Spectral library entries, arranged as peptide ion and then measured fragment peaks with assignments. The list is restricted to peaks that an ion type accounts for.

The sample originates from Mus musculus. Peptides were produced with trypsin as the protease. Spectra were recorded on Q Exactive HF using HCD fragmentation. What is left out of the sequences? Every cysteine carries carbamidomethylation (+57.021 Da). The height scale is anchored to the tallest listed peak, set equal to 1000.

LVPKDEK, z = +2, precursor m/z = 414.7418
Masse 129.102 Int. 499 <y(1)-H2O>
Masse 130.086 Int. 161 <y(1)-NH3>
Masse 147.112 Int. 189 <y(1)>
Masse 185.164 Int. 1000 <a(2)>
Masse 213.159 Int. 162 <b(2)>
Masse 226.154 Int. 233 <int(PK)>
Masse 244.130 Int. 24 <int(KD)>
Masse 258.144 Int. 246 <y(2)-H2O>
Masse 276.154 Int. 215 <y(2)>
Masse 299.662 Int. 38 <y(5)-H2O 2+>
Masse 308.667 Int. 256 <y(5) 2+>
Masse 341.181 Int. 334 <int(PKD)>
Masse 373.172 Int. 50 <y(3)-H2O>
Masse 391.181 Int. 283 <y(3)>
Masse 470.223 Int. 132 <int(PKDE)>
Masse 501.265 Int. 29 <y(4)-H2O>
Masse 519.275 Int. 137 <y(4)>
Masse 598.314 Int. 70 <y(5)-H2O>
Masse 616.327 Int. 887 <y(5)>
Masse 715.395 Int. 31 <y(6)>
Confidence: high

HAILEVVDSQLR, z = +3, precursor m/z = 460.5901
Masse 158.091 Int. 60 <y(1)-NH3>
Masse 175.118 Int. 280 <y(1)>
Masse 181.108 Int. 119 <a(2)>
Masse 187.107 Int. 58 <int(VD-CO)>
Masse 209.102 Int. 521 <b(2)>
Masse 215.102 Int. 65 <int(VD)>
Masse 216.097 Int. 65 <int(SQ)>
Masse 271.175 Int. 100 <y(2)-NH3>
Masse 288.202 Int. 96 <y(2)>
Masse 304.176 Int. 195 <b(3)-H2O>
Masse 313.113 Int. 42 <int(DSQ-H2O)>
Masse 322.186 Int. 326 <b(3)>
Masse 331.123 Int. 50 <int(DSQ)>
Masse 399.235 Int. 46 <y(3)-NH3>
Masse 416.258 Int. 49 <y(3)>
Masse 435.270 Int. 239 <b(4)>
Masse 503.292 Int. 571 <y(4)>
Masse 536.317 Int. 78 <a(5)>
Masse 546.303 Int. 52 <b(5)-H2O>
Masse 564.312 Int. 604 <b(5)>
Masse 600.308 Int. 95 <y(5)-H2O>
Masse 601.295 Int. 59 <y(5)-NH3>
Masse 618.317 Int. 1000 <y(5)>
Masse 635.384 Int. 80 <a(6)>
Masse 663.380 Int. 295 <b(6)>
Masse 717.386 Int. 361 <y(6)>
Masse 816.453 Int. 46 <y(7)>
Confidence: high

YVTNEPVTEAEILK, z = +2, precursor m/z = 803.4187
Masse 129.102 Int. 123 <y(1)-H2O>
Masse 130.086 Int. 64 <y(1)-NH3>
Masse 136.075 Int. 1000 <immonium Y>
Masse 147.112 Int. 109 <y(1)>
Masse 169.133 Int. 39 <int(PV-CO)>
Masse 197.128 Int. 91 <int(PV)>
Masse 201.123 Int. 35 <int(VT)>
Masse 216.097 Int. 204 <int(TN)>
Masse 226.082 Int. 36 <int(NE-H2O)>
Masse 235.143 Int. 492 <a(2)>
Masse 244.091 Int. 50 <int(NE)>
Masse 260.195 Int. 61 <y(2)>
Masse 263.138 Int. 202 <b(2)>
Masse 345.140 Int. 138 <int(TNE)>
Masse 364.186 Int. 47 <b(3)>
Masse 498.253 Int. 40 <int(PVTEA)>
Masse 502.323 Int. 35 <y(4)>
Masse 573.359 Int. 71 <y(5)>
Masse 607.270 Int. 54 <b(5)>
Masse 627.296 Int. 150 <int(PVTEAE)>
Masse 702.400 Int. 43 <y(6)>
Masse 902.515 Int. 49 <y(8)>
Masse 999.568 Int. 459 <y(9)>
Masse 1242.652 Int. 49 <y(11)>
Masse 1343.704 Int. 99 <y(12)>
Confidence: high

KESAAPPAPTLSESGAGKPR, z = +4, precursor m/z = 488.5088
Masse 175.118 Int. 812 <y(1)>
Masse 272.170 Int. 675 <y(2)>
Masse 292.654 Int. 526 <b(6) 2+>
Masse 457.290 Int. 438 <y(4)>
Masse 584.301 Int. 719 <b(6)>
Masse 585.341 Int. 417 <y(6)>
Masse 600.318 Int. 597 <y(12) 2+>
Masse 672.379 Int. 788 <y(7)>
Masse 752.388 Int. 396 <b(8)>
Masse 801.417 Int. 465 <y(8)>
Masse 888.451 Int. 1000 <y(9)>
Masse 1001.531 Int. 456 <y(10)>
Confidence: high